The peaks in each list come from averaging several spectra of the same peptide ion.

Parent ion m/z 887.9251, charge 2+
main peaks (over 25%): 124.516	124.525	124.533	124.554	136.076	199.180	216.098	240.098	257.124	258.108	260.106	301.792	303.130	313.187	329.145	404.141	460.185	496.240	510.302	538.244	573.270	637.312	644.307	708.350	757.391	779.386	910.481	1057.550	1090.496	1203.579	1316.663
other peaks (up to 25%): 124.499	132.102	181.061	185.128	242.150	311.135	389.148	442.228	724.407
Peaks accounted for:
- y1, 132.102
- y5, 510.302
- y9, 910.481
- y10, 1057.550
- b2, 216.098
- b3, 303.130
- y2-H2O, 185.128
- internal-VAA, 242.150
- internal-NDV, 329.145
- internal-SSND, 404.141
- internal-PTAMH, 538.244
- internal-PTAMHV, 637.312
Rank 1: SQSSNDVFPTAMHVAAL
Confidence in the match: probable
Modifications: none
Calculated monoisotopic mass: 1773.8356 Da

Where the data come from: The sample analysed here came from Escherichia coli. Fragmentation method: HCD.